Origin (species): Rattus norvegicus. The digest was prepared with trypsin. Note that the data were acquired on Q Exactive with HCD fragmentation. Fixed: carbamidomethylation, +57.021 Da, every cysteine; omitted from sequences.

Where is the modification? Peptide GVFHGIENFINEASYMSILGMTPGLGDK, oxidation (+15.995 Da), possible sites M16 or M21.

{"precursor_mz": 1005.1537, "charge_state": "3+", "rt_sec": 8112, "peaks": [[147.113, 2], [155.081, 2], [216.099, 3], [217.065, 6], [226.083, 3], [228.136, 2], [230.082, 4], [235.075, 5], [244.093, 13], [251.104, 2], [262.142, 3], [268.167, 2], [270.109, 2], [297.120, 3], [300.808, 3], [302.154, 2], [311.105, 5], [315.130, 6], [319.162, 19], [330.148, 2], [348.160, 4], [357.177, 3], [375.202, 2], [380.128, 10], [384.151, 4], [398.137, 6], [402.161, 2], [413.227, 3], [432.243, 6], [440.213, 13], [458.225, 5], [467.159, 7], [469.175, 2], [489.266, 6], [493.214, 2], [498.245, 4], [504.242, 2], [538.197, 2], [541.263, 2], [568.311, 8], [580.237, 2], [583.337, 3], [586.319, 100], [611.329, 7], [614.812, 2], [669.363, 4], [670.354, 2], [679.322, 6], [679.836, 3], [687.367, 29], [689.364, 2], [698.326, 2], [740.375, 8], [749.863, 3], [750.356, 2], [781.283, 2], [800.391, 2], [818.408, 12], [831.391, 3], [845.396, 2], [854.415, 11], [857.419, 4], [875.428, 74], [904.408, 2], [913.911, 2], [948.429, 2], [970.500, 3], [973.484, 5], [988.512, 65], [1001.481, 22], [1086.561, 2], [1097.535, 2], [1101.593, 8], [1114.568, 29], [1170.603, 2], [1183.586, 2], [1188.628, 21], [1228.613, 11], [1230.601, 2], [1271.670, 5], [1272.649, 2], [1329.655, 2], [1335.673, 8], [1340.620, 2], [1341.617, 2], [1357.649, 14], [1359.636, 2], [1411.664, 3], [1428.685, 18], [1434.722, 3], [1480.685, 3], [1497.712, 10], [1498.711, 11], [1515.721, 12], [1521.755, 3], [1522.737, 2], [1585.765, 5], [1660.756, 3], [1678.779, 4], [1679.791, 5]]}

The site turns out to be M16: GVFHGIENFINEASYM[Oxidation]SILGMTPGLGDK. Take y9+ at 875.428, y10+ at 988.512 and y12+ at 1188.628: this evidence fits M16 and not M21.

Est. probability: 0.99
Peak assignments: y1+ at 147.113, int PG at 155.081, int EN-CO at 216.099, int M[Oxidation]S-H2O at 217.065, int EN-H2O at 226.083, int IN at 228.136, int M[Oxidation]S at 235.075, int EN at 244.093, int SY at 251.104, y2+ at 262.142, int PGL at 268.167, int NEA-H2O at 297.120, int LGM at 302.154, int YM[Oxidation] at 311.105, int NEA at 315.130, y3+ at 319.162, int MTP at 330.148, int M[Oxidation]SI at 348.160, int IEN at 357.177, int NFI at 375.202, int SYM[Oxidation]-H2O at 380.128, int SYM[Oxidation] at 398.137, int NEAS at 402.161, y4+ at 432.243, int PGLGD at 440.213, int ASYM[Oxidation] at 469.175, y5+ at 489.266, b5+ at 498.245, int IENF at 504.242, y6-H2O+ at 568.311, a6+ at 583.337, y6+ at 586.319, b6+ at 611.329, b11++ at 614.812, y7-H2O+ at 669.363, b12++ at 679.322, y7+ at 687.367, b7+ at 740.375, y14++ at 749.863, y8-H2O+ at 800.391, y8+ at 818.408, b15-NH3++ at 831.391, b8+ at 854.415, y9-H2O+ at 857.419, y9+ at 875.428, b16-H2O++ at 904.408, b17-NH3++ at 948.429, y10-H2O+ at 970.500, a9+ at 973.484, y10+ at 988.512, b9+ at 1001.481, b10-NH3+ at 1097.535, y11+ at 1101.593, b10+ at 1114.568, y12-H2O+ at 1170.603, y12+ at 1188.628, b11+ at 1228.613, y13-CH4SO+ at 1271.670, a12+ at 1329.655, y13+ at 1335.673, b12-NH3+ at 1340.620, b12-NH3+ isotope at 1341.617, b12+ at 1357.649, b13-NH3+ at 1411.664, b13+ at 1428.685, y14-CH4SO+ at 1434.722, b14-H2O+ at 1497.712, y14+ at 1498.711, b14+ at 1515.721, y15-CH4SO+ at 1521.755, y15+ at 1585.765, b15-H2O+ at 1660.756, b15+ at 1678.779, b15+ isotope at 1679.791